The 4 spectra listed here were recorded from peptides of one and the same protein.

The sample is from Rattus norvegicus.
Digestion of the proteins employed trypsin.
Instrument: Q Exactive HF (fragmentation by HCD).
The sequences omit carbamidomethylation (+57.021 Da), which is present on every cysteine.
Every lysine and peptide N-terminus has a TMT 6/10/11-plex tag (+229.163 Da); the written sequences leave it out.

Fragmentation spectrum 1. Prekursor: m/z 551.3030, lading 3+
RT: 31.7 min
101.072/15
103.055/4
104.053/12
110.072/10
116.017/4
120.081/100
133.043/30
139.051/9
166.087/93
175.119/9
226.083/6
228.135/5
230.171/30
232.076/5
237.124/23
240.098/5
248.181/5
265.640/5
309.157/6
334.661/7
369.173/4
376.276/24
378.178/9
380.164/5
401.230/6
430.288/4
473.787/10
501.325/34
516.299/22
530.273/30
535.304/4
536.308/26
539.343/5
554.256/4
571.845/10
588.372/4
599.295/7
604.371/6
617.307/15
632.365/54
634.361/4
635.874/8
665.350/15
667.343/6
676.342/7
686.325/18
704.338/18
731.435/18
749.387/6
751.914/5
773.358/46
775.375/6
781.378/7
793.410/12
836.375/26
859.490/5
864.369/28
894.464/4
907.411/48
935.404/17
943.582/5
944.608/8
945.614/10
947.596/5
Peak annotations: y1 at 376.276 | y2 at 536.308 | y3 at 665.350 | y4 at 793.410 | b2 at 430.288 | b3 at 501.325 | b4 at 632.365 | b5 at 731.435 | b6 at 859.490 | a4 at 604.371 | imm Q at 101.072 | imm M at 104.053 | imm C(cam) at 133.043 | tag ion at 230.171
Top hit: SLAMVQQECK
Conf.: 99%
Runners-up: none

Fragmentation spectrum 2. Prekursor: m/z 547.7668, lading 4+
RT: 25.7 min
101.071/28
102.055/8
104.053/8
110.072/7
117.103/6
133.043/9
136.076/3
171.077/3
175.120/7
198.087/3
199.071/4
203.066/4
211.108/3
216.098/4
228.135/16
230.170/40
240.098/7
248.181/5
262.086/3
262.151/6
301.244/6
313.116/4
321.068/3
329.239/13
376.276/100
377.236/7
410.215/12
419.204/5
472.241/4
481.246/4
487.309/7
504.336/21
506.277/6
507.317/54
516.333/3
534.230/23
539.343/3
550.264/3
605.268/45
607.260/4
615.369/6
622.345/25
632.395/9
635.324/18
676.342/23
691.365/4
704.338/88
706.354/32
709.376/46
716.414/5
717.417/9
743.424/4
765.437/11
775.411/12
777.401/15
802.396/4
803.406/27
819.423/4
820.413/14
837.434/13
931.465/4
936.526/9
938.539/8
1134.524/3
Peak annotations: y1 at 376.276 | y2 at 504.336 | y3 at 632.395 | b1 at 377.236 | b2 at 506.277 | b3 at 635.324 | b4 at 706.354 | b5 at 777.401 | y2-NH3 at 487.309 | y3-NH3 at 615.369 | y4-NH3 at 743.424 | imm Q at 101.071 | imm E at 102.055 | imm C(cam) at 133.043 | tag ion at 230.170
Top hit: FEEAATTCCEQQQK
Conf.: 99%
Runners-up: none

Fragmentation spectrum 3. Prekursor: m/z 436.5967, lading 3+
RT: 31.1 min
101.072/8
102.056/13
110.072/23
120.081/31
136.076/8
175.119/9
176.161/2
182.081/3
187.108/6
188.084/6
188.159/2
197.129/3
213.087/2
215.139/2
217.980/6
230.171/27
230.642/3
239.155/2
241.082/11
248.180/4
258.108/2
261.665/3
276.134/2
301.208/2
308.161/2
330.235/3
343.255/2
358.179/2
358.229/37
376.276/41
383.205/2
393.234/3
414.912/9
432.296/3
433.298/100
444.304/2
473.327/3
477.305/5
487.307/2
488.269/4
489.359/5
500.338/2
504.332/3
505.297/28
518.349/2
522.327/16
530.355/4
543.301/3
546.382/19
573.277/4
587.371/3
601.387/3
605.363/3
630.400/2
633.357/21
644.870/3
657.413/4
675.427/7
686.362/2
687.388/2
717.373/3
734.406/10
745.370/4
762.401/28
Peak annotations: y1 at 376.276 | y2 at 433.298 | y3 at 546.382 | y4 at 675.427 | b1 at 358.229 | b2 at 505.297 | b3 at 633.357 | b4 at 762.401 | y4-H2O at 657.413 | b2-NH3 at 488.269 | b4-NH3 at 745.370 | a1 at 330.235 | a2 at 477.305 | a3 at 605.363 | a4 at 734.406 | int QE at 258.108 | int FQ at 276.134 | imm Q at 101.072 | imm E at 102.056 | imm F at 120.081 | tag ion at 230.171
Top hit: QFQELGK
Conf.: 99%
Runners-up: none

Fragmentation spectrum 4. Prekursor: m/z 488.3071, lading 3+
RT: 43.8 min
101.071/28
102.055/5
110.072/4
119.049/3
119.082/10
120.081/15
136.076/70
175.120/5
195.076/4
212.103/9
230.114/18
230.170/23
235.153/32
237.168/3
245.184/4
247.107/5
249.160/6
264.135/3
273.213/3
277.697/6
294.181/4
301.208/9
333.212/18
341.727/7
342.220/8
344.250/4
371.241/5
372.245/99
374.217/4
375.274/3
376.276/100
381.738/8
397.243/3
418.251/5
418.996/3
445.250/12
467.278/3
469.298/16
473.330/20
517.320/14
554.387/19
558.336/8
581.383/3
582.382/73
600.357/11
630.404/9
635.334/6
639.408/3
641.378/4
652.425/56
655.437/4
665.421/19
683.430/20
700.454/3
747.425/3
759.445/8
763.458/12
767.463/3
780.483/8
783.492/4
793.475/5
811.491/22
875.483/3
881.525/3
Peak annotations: y1 at 376.276 | y2(2+) at 245.184 | y3 at 652.425 | y4 at 780.483 | y5 at 881.525 | b1 at 301.208 | b2 at 372.245 | b3 at 469.298 | b4 at 582.382 | b5 at 683.430 | b6 at 811.491 | y4-NH3 at 763.458 | b5-H2O at 665.421 | b6-H2O at 793.475 | a1 at 273.213 | a2 at 344.250 | a4 at 554.387 | a5 at 655.437 | a6 at 783.492 | int TQ-H2O at 212.103 | int TQ at 230.114 | imm Q at 101.071 | imm Y at 136.076 | tag ion at 230.170
Top hit: AAPITQYLK
Conf.: 99%
Runners-up: none

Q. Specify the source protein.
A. Afamin (Afm, P36953).

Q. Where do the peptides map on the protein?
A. FEEAATTCCEQQQK (185-198), AAPITQYLK (206-214), SLAMVQQECK (408-417), QFQELGK (418-424).

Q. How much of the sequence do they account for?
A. Sequence coverage is 7% (40 of 608 residues).